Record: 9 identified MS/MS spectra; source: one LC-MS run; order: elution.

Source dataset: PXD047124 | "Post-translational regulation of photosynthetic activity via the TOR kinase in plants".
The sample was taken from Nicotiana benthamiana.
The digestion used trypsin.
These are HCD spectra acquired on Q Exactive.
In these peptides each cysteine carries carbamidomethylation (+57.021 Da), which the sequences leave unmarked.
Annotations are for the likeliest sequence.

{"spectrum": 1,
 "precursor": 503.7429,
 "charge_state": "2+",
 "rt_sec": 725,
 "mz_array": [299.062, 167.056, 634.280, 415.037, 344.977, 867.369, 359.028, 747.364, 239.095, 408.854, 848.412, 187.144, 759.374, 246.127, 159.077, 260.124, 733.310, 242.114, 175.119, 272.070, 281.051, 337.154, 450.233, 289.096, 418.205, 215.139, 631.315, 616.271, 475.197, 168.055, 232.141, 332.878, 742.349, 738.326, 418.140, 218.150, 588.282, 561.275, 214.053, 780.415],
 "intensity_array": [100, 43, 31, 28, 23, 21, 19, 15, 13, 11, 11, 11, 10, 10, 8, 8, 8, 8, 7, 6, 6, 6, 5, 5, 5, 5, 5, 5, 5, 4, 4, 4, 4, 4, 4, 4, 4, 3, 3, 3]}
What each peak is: 175.119: y1 | 232.141: y2 | 418.205: y4 | 634.280: y6 | 747.364: y7 | 848.412: y8 | 159.077: b2 | 260.124: b3 | 616.271: y6-H2O | 242.114: b3-H2O
Best hit: SATLESGEGR
ID confidence: 0.99
Calculated monoisotopic mass: 1005.4727 Da | Matched intensity: 21% | Neutral mass: 1005.471 Da | Stretches of unproven order: S1-A2, E5-S6, G7-E8

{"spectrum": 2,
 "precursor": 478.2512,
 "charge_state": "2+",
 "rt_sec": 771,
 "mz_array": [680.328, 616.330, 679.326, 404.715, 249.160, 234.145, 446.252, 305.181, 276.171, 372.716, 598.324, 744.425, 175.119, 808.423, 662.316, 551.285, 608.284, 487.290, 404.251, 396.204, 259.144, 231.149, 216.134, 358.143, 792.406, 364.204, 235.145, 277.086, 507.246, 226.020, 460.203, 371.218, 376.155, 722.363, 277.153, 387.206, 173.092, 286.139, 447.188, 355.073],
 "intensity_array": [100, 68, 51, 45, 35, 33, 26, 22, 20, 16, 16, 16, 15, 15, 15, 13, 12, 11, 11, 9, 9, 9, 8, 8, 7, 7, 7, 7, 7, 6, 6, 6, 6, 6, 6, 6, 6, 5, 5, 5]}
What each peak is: 234.145: y2 | 305.181: y3 | 404.251: y4 | 551.285: y5 | 680.328: y6 | 808.423: y7 | 404.715: y7^2 | 276.171: b2 | 216.134: y2-H2O | 487.290: y5-CH4SO | 616.330: y6-CH4SO | 662.316: y6-H2O | 744.425: y7-CH4SO | 372.716: y7-CH4SO^2 | 396.204: y7-NH3^2 | 259.144: b2-NH3 | 387.206: b3-H2O | 446.252: prec-CH4SO^2 | 277.086: internal EM[Oxidation] | 358.143: internal EM[Oxidation]V-H2O | 376.155: internal EM[Oxidation]V | 447.188: internal EM[Oxidation]VA
Best hit: FKEM[Oxidation]VASK
ID confidence: 0.99
Calculated monoisotopic mass: 954.4845 Da | Matched intensity: 69% | Neutral mass: 954.488 Da | Stretches of unproven order: S7-K8

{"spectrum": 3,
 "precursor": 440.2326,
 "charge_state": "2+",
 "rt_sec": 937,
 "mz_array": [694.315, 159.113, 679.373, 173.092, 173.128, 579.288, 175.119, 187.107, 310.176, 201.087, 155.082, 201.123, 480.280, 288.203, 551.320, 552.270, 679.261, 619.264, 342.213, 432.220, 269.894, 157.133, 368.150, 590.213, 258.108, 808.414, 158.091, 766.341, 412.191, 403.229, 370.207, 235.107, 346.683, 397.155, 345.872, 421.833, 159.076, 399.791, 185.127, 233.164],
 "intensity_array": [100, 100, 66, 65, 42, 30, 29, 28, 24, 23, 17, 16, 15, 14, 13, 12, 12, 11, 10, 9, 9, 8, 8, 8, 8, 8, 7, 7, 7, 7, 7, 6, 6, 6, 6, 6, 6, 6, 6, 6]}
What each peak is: 310.176: y2 | 480.280: y4 | 551.320: y5 | 679.373: y7 | 808.414: y8 | 201.087: b2 | 258.108: b3 | 552.270: b7-H2O | 173.092: a2
Best hit: AEGAAGLYK
ID confidence: 0.99
Calculated monoisotopic mass: 878.4498 Da | Matched intensity: 30% | Neutral mass: 878.451 Da | Stretches of unproven order: G6-L7, Y8-K9

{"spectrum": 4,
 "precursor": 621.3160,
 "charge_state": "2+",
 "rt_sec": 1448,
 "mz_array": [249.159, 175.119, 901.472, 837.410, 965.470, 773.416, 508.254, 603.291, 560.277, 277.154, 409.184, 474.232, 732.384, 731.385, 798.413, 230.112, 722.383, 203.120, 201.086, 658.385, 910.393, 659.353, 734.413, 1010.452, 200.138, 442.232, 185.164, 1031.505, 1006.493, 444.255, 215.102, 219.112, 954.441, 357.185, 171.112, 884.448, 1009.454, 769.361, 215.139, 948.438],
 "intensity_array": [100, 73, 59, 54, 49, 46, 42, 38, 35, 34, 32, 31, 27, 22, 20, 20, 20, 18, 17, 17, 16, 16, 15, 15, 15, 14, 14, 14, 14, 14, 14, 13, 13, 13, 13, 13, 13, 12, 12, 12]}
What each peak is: 175.119: y1 | 409.184: y3 | 508.254: y4 | 722.383: y6 | 837.410: y7 | 965.470: y8 | 277.154: b2 | 444.255: y4-CH4SO | 658.385: y6-CH4SO | 773.416: y7-CH4SO | 901.472: y8-CH4SO | 948.438: y8-NH3 | 474.232: y8-H2O^2 | 249.159: a2 | 215.139: internal TI
Best hit: YLQDTIVSM[Oxidation]R
ID confidence: 0.99
Calculated monoisotopic mass: 1240.6122 Da | Matched intensity: 58% | Neutral mass: 1240.617 Da | Stretches of unproven order: Y1-L2, T5-I6, S8-M9

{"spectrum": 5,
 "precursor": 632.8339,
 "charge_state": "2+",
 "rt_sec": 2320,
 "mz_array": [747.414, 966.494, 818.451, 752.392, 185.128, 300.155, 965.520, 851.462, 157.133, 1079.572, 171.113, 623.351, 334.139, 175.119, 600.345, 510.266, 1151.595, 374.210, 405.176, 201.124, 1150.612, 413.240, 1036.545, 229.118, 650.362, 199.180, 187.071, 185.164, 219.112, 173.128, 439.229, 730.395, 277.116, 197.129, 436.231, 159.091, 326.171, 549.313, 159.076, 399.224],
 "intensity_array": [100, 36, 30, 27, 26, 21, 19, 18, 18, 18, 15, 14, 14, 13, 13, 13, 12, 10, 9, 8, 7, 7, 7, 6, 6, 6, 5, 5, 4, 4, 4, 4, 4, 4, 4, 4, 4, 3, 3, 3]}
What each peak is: 175.119: y1 | 436.231: y3 | 549.313: y4 | 650.362: y5 | 747.414: y6 | 374.210: y6^2 | 818.451: y7 | 965.520: y8 | 171.113: b2 | 300.155: b3 | 730.395: y6-NH3 | 159.076: internal GE-CO | 187.071: internal GE | 219.112: internal FA | 277.116: internal EF | 334.139: internal GEF | 405.176: internal GEFA
Best hit: LGEFAPTLNFR
ID confidence: 0.90
Calculated monoisotopic mass: 1263.6612 Da | Matched intensity: 50% | Neutral mass: 1263.653 Da | Stretches of unproven order: L1-G2, N9-F10
Likely co-fragmented peptide: LALDVEIATYR (2+, m/z 632.35): 185.128: b2 | 413.240: b4 | 439.229: y3 | 510.266: y4 | 623.351: y5 | 752.392: y6 | 851.462: y7 | 966.494: y8 | 1079.572: y9 | 1150.612: y10

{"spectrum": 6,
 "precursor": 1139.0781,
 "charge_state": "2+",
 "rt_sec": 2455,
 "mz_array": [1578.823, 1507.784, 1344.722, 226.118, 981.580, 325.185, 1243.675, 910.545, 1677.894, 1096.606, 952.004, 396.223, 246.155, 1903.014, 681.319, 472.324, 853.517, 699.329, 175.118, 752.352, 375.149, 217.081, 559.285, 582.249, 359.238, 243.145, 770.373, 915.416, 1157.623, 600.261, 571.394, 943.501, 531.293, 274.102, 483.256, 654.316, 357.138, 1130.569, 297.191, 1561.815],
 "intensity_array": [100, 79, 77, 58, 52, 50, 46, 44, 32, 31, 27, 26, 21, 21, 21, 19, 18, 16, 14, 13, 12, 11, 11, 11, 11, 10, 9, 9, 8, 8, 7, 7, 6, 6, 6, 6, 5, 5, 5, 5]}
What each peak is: 175.118: y1 | 246.155: y2 | 359.238: y3 | 472.324: y4 | 571.394: y5 | 853.517: y8 | 910.545: y9 | 981.580: y10 | 1096.606: y11 | 1243.675: y12 | 1344.722: y13 | 1507.784: y14 | 1578.823: y15 | 1677.894: y16 | 1903.014: y18 | 952.004: y18^2 | 217.081: b2 | 274.102: b3 | 375.149: b4 | 600.261: b6 | 699.329: b7 | 357.138: b4-H2O | 582.249: b6-H2O | 681.319: b7-H2O | 752.352: b8-H2O | 915.416: b9-H2O | 1130.569: prec-NH3^2 | 226.118: internal PQ | 325.185: internal PQV | 396.223: internal PQVA | 559.285: internal PQVAY
Best hit: SEGTPQVAYTFDAGPNAVLIAR
ID confidence: 0.99
Calculated monoisotopic mass: 2276.1437 Da | Matched intensity: 93% | Neutral mass: 2276.142 Da | Stretches of unproven order: S1-E2, P5-Q6, P15-A17

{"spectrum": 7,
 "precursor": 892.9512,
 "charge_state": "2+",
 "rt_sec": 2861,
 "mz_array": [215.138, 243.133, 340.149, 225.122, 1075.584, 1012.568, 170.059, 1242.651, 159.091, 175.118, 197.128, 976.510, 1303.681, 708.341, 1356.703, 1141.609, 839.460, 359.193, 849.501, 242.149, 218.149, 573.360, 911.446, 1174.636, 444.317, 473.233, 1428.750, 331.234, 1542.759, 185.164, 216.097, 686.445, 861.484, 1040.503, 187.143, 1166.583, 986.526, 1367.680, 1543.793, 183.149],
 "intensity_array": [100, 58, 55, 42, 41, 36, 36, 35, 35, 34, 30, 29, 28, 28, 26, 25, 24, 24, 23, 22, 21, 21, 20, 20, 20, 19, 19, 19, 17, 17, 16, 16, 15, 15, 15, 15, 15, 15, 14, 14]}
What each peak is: 218.149: y2 | 331.234: y3 | 444.317: y4 | 573.360: y5 | 686.445: y6 | 849.501: y7 | 1012.568: y8 | 1141.609: y9 | 1242.651: y10 | 1356.703: y11 | 1542.759: y13 | 243.133: b2 | 225.122: b2-H2O | 340.149: b3-H2O | 215.138: a2 | 216.097: internal NT
Best hit: ELDANTEYYLELLAK
ID confidence: 0.99
Calculated monoisotopic mass: 1783.8880 Da | Matched intensity: 49% | Neutral mass: 1783.888 Da | Stretches of unproven order: E1-L2, D3-A4, A14-K15

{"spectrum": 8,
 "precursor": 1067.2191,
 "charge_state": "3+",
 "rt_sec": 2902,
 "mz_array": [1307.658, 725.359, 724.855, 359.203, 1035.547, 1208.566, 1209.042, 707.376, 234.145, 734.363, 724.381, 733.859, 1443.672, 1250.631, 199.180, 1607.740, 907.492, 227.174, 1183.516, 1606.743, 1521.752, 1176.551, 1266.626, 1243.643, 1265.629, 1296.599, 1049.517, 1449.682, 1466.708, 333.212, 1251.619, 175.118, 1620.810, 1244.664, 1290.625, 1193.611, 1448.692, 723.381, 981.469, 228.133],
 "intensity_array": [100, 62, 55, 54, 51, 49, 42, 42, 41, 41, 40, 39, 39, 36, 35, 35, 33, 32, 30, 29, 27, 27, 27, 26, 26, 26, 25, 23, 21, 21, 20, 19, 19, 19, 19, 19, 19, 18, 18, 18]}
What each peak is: 234.145: y2 | 333.212: y3 | 707.376: y6 | 907.492: y8 | 1035.547: y10 | 1193.611: y12 | 1250.631: y13 | 1307.658: y14 | 1521.752: y16 | 1620.810: y17 | 227.174: b2 | 1265.629: b11 | 1466.708: b13 | 733.859: b13^2 | 1290.625: y14-NH3 | 1448.692: b13-H2O | 1449.682: b13-NH3 | 724.855: b13-H2O^2 | 199.180: a2 | 228.133: internal LN | 725.359: b13-H2O^2 isotope | 734.363: b13^2 isotope | 1266.626: b11 isotope
Best hit: ILEDYKGFEGLNSIVDVGGGTGATVNM[Oxidation]IVSK
ID confidence: 0.90
Calculated monoisotopic mass: 3198.6118 Da | Matched intensity: 61% | Neutral mass: 3198.635 Da | Stretches of unproven order: E3-L11, N12-S13, D16-V17, G20-T21, G22-A23, T24-V25, N26-I28, S30-K31

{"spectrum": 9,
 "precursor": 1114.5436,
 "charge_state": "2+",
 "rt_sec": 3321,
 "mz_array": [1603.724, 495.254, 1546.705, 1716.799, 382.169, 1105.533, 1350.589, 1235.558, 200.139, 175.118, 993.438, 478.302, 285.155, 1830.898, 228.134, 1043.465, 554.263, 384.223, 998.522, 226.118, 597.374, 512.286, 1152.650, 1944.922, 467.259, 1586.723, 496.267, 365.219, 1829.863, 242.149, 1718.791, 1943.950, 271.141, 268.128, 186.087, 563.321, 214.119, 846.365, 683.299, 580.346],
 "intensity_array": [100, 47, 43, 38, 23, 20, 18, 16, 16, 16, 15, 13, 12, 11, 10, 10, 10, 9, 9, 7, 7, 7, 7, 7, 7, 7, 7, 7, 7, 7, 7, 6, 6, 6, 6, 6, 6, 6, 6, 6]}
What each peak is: 175.118: y1 | 554.263: y4 | 683.299: y5 | 846.365: y6 | 993.438: y7 | 1235.558: y9 | 1350.589: y10 | 1546.705: y12 | 1603.724: y13 | 1716.799: y14 | 1829.863: y15 | 1943.950: y16 | 186.087: b2 | 285.155: b3 | 512.286: b5 | 1586.723: y13-NH3 | 268.128: b3-NH3 | 382.169: b4-NH3 | 495.254: b5-NH3 | 1105.533: prec-H2O^2 | 200.139: internal NL-CO | 214.119: internal VN | 228.134: internal NL | 271.141: internal GVN | 384.223: internal GVNL
Best hit: QGVNLLGPVDEIFYETYDR
ID confidence: 0.99
Calculated monoisotopic mass: 2227.0797 Da | Matched intensity: 80% | Neutral mass: 2227.073 Da | Stretches of unproven order: Q1-G2, P8-V9, E11-I12, T16-D18